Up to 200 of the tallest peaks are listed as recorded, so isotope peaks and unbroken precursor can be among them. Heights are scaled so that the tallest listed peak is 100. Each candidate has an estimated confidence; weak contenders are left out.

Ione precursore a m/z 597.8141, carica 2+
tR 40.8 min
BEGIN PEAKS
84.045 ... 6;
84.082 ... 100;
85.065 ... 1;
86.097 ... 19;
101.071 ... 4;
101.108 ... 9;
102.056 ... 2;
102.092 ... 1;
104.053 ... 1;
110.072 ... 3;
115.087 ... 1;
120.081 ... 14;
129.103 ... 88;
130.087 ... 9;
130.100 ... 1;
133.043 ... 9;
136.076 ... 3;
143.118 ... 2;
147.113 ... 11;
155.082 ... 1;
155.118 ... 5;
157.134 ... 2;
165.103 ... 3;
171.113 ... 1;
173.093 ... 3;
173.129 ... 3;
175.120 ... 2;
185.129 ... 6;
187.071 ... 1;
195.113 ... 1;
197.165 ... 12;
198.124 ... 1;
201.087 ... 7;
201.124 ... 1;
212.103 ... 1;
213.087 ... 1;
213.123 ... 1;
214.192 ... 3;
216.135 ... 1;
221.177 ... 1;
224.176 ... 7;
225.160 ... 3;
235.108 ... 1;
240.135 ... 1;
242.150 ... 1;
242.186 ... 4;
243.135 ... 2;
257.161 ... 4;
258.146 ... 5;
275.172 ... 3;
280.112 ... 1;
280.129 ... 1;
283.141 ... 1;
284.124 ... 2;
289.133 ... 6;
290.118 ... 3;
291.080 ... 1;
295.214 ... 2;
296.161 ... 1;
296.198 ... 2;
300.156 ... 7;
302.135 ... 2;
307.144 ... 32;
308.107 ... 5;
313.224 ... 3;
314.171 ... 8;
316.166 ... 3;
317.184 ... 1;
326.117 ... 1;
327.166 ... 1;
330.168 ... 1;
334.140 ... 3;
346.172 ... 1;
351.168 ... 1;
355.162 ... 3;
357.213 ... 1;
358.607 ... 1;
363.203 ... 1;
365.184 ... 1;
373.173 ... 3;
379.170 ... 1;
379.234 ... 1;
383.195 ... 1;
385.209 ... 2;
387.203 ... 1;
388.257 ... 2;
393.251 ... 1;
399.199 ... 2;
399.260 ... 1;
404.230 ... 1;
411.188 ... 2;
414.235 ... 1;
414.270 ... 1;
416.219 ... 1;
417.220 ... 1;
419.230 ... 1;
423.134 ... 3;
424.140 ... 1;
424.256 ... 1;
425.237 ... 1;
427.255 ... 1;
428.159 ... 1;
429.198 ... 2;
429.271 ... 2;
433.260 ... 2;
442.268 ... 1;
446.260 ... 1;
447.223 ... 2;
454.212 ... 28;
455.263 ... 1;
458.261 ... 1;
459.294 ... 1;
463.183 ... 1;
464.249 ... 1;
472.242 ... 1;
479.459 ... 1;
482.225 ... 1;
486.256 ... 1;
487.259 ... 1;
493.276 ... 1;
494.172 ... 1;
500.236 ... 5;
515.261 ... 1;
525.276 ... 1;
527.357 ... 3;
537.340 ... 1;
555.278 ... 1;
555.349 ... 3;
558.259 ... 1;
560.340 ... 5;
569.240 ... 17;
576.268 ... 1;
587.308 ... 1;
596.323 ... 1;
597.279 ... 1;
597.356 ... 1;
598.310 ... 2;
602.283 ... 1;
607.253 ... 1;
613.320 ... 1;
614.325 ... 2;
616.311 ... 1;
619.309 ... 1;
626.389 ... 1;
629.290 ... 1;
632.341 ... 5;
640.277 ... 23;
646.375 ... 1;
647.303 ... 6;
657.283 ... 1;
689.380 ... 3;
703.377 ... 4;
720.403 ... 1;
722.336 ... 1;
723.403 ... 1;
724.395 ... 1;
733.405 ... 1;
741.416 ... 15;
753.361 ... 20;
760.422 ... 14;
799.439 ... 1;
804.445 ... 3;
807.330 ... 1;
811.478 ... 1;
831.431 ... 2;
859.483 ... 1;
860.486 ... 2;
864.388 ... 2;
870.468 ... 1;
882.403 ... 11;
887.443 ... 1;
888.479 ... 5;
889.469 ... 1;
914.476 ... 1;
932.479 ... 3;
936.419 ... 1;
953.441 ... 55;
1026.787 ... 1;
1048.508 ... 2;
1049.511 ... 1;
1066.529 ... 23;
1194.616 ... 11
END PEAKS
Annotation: immonium E-H2O = 84.045 | immonium K-NH3 = 84.082 | immonium L/I = 86.097 | a1 = 101.108 | immonium E = 102.056 | immonium F = 120.081 | y1-H2O = 129.103 | y1-NH3 = 130.087 | immonium C(cam) = 133.043 | y1 = 147.113 | internal LA-CO = 157.134 | internal AE-CO = 173.093 | internal LA = 185.129 | internal AD = 187.071 | internal AE = 201.087 | a2 = 214.192 | b2-H2O = 224.176 | b2-NH3 = 225.160 | b2 = 242.186 | internal EL = 243.135 | internal FC[Carbamidomethyl]-CO = 280.112 | y2-H2O = 289.133 | y2-NH3 = 290.118 | b3-H2O = 295.214 | internal LAE-H2O = 296.161 | b3-NH3 = 296.198 | internal LAD = 300.156 | y2 = 307.144 | internal FC[Carbamidomethyl] = 308.107 | b3 = 313.224 | internal LAE = 314.171 | internal ADF = 334.140 | internal AELA = 385.209 | a4 = 414.270 | internal DFC[Carbamidomethyl] = 423.134 | internal DFC[Carbamidomethyl] iso1 = 424.140 | b4-H2O = 424.256 | b4-NH3 = 425.237 | internal LAEL = 427.255 | internal ELAD = 429.198 | b4 = 442.268 | internal LADF = 447.223 | y3 = 454.212 | internal ADFC[Carbamidomethyl] = 494.172 | a5 = 527.357 | b5-H2O = 537.340 | b5 = 555.349 | y4 = 569.240 | b6 = 626.389 | y5 = 640.277 | b7-H2O = 723.403 | b7-NH3 = 724.395 | b7 = 741.416 | y6 = 753.361 | a8 = 860.486 | y7-H2O = 864.388 | b8-H2O = 870.468 | y7 = 882.403 | b8 = 888.479 | y8-NH3 = 936.419 | y8 = 953.441 | b9 = 1048.508 | b9 iso1 = 1049.511 | y9 = 1066.529 | p = 1194.616
Shortlist:
1. KLAELADFC[Carbamidomethyl]K | 0.99
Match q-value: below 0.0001
Neutral mass: 1193.614 Da
Order taken from the database: none
Probable co-eluting peptide: KSTPFAAQTVAETAIQK (3+, m/z 597.66): b2 = 216.135 | y2 = 275.172 | b3 = 317.184 | y3 = 388.257 | b4 = 414.235 | y4 = 459.294 | y5 = 560.340 | b6 = 632.341 | y6 = 689.380 | b7 = 703.377 | y7 = 760.422 | b8 = 831.431 | y8 = 859.483 | b9 = 932.479

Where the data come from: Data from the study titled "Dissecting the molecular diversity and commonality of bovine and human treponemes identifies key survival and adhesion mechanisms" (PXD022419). Recorded for this sample: organism: Treponema phagedenis; material: cell pellet. Cleavage enzyme: trypsin. Recorded on Q Exactive.